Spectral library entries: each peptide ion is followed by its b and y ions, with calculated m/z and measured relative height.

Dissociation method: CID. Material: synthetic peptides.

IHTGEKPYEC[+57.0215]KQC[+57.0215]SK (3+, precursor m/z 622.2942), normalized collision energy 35
205.113	4 b(4)(2+)
234.145	32 y(2)
251.150	179 b(2)
325.668	5 y(5)(2+)
333.682	2 b(6)(2+)
352.198	27 b(3)
382.208	3 b(7)(2+)
394.175	14 y(3)
405.683	52 y(6)(2+)
409.219	4 b(4)
463.740	7 b(8)(2+)
470.205	7 y(7)(2+)
522.234	36 y(4)
528.261	30 b(9)(2+)
538.262	25 b(5)
600.263	170 y(9)(2+)
608.277	78 b(10)(2+)
650.329	15 y(5)
664.310	49 y(10)(2+)
666.357	7 b(6)
672.324	12 b(11)(2+)
728.832	33 y(11)(2+)
736.354	17 b(12)(2+)
757.342	272 y(12)(2+)
763.410	20 b(7)
807.866	999 y(13)(2+)
810.360	40 y(6)
816.369	10 b(13)(2+)
876.396	9 y(14)(2+)
926.473	5 b(8)
939.402	20 y(7)
1055.516	14 b(9)
1102.466	2 y(8)
1199.518	32 y(9)
1215.546	1 b(10)
1327.613	1 y(10)

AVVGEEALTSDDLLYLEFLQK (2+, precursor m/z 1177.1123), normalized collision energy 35
388.255	51 y(3)
456.245	22 b(5)
535.324	324 y(4)
585.288	39 b(6)
641.358	35 y(10)(2+)
656.325	88 b(7)
664.366	258 y(5)
698.872	51 y(11)(2+)
742.388	17 y(12)(2+)
769.409	181 b(8)
777.451	442 y(6)
870.457	195 b(9)
940.514	999 y(7)
949.493	36 y(16)(2+)
957.489	120 b(10)
1014.015	11 y(17)(2+)
1042.525	210 y(18)(2+)
1053.598	328 y(8)
1072.516	56 b(11)
1092.060	206 y(19)(2+)
1141.594	55 y(20)(2+)
1166.682	142 y(9)
1187.543	27 b(12)
1281.709	147 y(10)
1300.627	163 b(13)
1396.736	359 y(11)
1413.711	451 b(14)
1483.768	777 y(12)
1576.774	274 b(15)
1584.816	676 y(13)
1689.858	325 b(16)
1697.900	209 y(14)
1768.937	144 y(15)
1818.901	244 b(17)
1897.979	24 y(16)
1965.969	70 b(18)

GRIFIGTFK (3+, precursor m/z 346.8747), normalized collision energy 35
147.113	43 y(1)
164.111	1 b(3)(2+)
198.118	15 y(3)(2+)
214.130	10 b(2)
226.629	154 y(4)(2+)
237.645	125 b(4)(2+)
283.171	73 y(5)(2+)
294.181	999 y(2)
294.187	999 b(5)(2+)
322.698	60 b(6)(2+)
327.214	52 b(3)
356.705	8 y(6)(2+)
373.221	30 b(7)(2+)
395.229	77 y(3)
413.247	27 y(7)(2+)
452.250	928 y(4)
474.282	381 b(4)
491.298	16 y(8)(2+)
565.334	72 y(5)
587.366	102 b(5)
644.388	6 b(6)
712.403	1 y(6)
825.487	1 y(7)

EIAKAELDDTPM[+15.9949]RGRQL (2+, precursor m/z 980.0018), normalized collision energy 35
314.171	23 b(3)
416.262	22 y(3)
442.266	51 b(4)
473.283	151 y(4)
487.764	31 y(8)(2+)
493.245	7 b(9)(2+)
513.303	111 b(5)
545.277	38 y(9)(2+)
592.296	20 b(11)(2+)
602.791	4 y(10)(2+)
629.384	84 y(5)
642.346	145 b(6)
659.333	79 y(11)(2+)
723.854	14 y(12)(2+)
755.430	109 b(7)
759.372	76 y(13)(2+)
772.375	16 b(14)(2+)
776.420	31 y(6)
823.420	40 y(14)(2+)
858.939	82 y(15)(2+)
870.457	999 b(8)
873.472	142 y(7)
914.455	283 b(16)(2+)
915.481	360 y(16)(2+)
974.520	37 y(8)
985.484	634 b(9)
1086.531	35 b(10)
1089.547	890 y(9)
1183.584	8 b(11)
1204.574	26 y(10)
1317.658	62 y(11)
1330.620	6 b(12)
1446.701	22 y(12)
1486.721	36 b(13)
1517.738	6 y(13)
1543.742	9 b(14)
1699.843	1 b(15)

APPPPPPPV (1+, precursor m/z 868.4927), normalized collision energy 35
266.150	1 b(3)
312.192	123 y(3)
363.203	1 b(4)
409.245	61 y(4)
460.255	2 b(5)
506.297	762 y(5)
557.308	2 b(6)
603.350	62 y(6)
654.361	2 b(7)
700.403	999 y(7)
751.414	4 b(8)
797.456	19 y(8)

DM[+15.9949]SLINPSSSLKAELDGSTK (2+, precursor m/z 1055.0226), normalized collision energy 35
335.193	34 y(3)
350.102	39 b(3)
392.214	235 y(4)
463.186	87 b(4)
507.241	80 y(5)
531.295	53 y(10)(2+)
576.270	67 b(5)
618.328	31 y(12)(2+)
620.325	105 y(6)
645.324	90 b(12)(2+)
690.313	94 b(6)
710.370	78 y(14)(2+)
745.364	33 b(14)(2+)
749.368	154 y(7)
767.391	266 y(15)(2+)
787.365	45 b(7)
801.906	46 b(15)(2+)
820.405	214 y(8)
823.933	85 y(16)(2+)
859.419	67 b(16)(2+)
874.398	106 b(8)
880.475	110 y(17)(2+)
887.930	43 b(17)(2+)
923.991	98 y(18)(2+)
948.500	784 y(9)
961.430	39 b(9)
997.509	729 y(19)(2+)
1048.462	11 b(10)
1061.584	35 y(10)
1148.616	135 y(11)
1161.546	45 b(11)
1235.648	66 y(12)
1289.641	14 b(12)
1322.680	100 y(13)
1360.678	73 b(13)
1419.733	999 y(14)
1489.720	53 b(14)
1533.776	487 y(15)
1602.804	54 b(15)
1646.859	125 y(16)
1717.831	170 b(16)
1846.976	8 y(18)
1861.885	12 b(18)

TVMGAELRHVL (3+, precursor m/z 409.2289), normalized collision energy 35
132.102	2 y(1)
184.618	1 y(3)(2+)
201.123	87 b(2)
231.170	2 y(2)
319.211	15 y(5)(2+)
332.164	4 b(3)
368.229	1 y(3)
383.732	1 y(6)(2+)
389.185	2 b(4)
419.251	2 y(7)(2+)
447.761	74 y(8)(2+)
460.222	1 b(5)
498.258	3 b(9)(2+)
513.282	999 y(9)(2+)
524.330	1 y(4)
547.792	8 b(10)(2+)
562.816	8 y(10)(2+)
589.265	2 b(6)
637.414	1 y(5)
766.457	1 y(6)
837.494	1 y(7)
858.450	1 b(8)
894.516	1 y(8)
995.509	1 b(9)

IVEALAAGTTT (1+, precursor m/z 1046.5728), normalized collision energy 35
322.161	5 y(3)
342.202	6 b(3)
379.182	2 y(4)
413.239	33 b(4)
450.219	12 y(5)
521.257	87 y(6)
526.324	59 b(5)
597.361	453 b(6)
634.341	43 y(7)
668.398	718 b(7)
705.378	36 y(8)
725.419	522 b(8)
826.467	999 b(9)
834.420	52 y(9)
927.515	507 b(10)
933.489	1 y(10)

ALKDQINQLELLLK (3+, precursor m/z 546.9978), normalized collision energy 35
157.115	22 b(3)(2+)
185.128	59 b(2)
187.144	4 y(3)(2+)
260.197	78 y(2)
278.658	8 b(5)(2+)
308.207	3 y(5)(2+)
313.223	25 b(3)
335.200	60 b(6)(2+)
364.749	29 y(6)(2+)
373.281	57 y(3)
392.222	104 b(7)(2+)
428.779	69 y(7)(2+)
456.251	219 b(8)(2+)
485.800	531 y(8)(2+)
486.365	531 y(4)
512.793	195 b(9)(2+)
542.342	15 y(9)(2+)
556.309	72 b(5)
577.314	27 b(10)(2+)
606.372	11 y(10)(2+)
615.408	467 y(5)
633.856	82 b(11)(2+)
663.885	56 y(11)(2+)
669.393	266 b(6)
690.398	164 b(12)(2+)
727.932	647 y(12)(2+)
728.492	999 y(6)
746.940	92 b(13)(2+)
783.436	115 b(7)
784.475	66 y(13)(2+)
856.550	165 y(7)
911.495	30 b(8)
970.593	148 y(8)
1024.579	5 b(9)
1083.677	3 y(9)
1153.621	4 b(10)
1266.705	4 b(11)
1326.763	1 y(11)
1379.789	2 b(12)

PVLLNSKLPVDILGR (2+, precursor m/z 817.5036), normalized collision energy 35
232.140	5 y(2)
310.213	107 b(3)
345.224	36 y(3)
385.232	2 y(7)(2+)
423.297	60 b(4)
433.279	2 b(8)(2+)
458.309	253 y(4)
481.805	4 b(9)(2+)
505.821	5 y(9)(2+)
531.340	3 b(10)(2+)
537.340	51 b(5)
549.338	5 y(10)(2+)
573.336	221 y(5)
606.359	77 y(11)(2+)
624.372	48 b(6)
645.395	8 b(12)(2+)
662.901	151 y(12)(2+)
672.404	12 y(6)
701.937	3 b(13)(2+)
719.443	310 y(13)(2+)
730.448	12 b(14)(2+)
752.466	234 b(7)
769.457	999 y(7)
865.551	363 b(8)
882.541	584 y(8)
962.603	12 b(9)
1010.636	212 y(9)
1061.672	39 b(10)
1097.668	239 y(10)
1176.699	182 b(11)
1211.711	335 y(11)
1289.783	29 b(12)
1324.795	93 y(12)
1402.867	25 b(13)
1437.879	21 y(13)
1459.888	21 b(14)

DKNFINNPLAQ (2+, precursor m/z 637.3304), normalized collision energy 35
218.114	178 y(2)
244.129	33 b(2)
331.198	24 y(3)
358.172	37 b(3)
428.250	853 y(4)
472.235	19 b(8)(2+)
505.241	176 b(4)
528.777	40 b(9)(2+)
542.293	548 y(5)
564.296	269 b(10)(2+)
579.817	23 y(10)(2+)
618.325	883 b(5)
656.336	700 y(6)
732.367	356 b(6)
769.420	259 y(7)
846.410	340 b(7)
916.489	86 y(8)
943.463	11 b(8)
1030.532	122 y(9)
1056.547	622 b(9)
1127.584	999 b(10)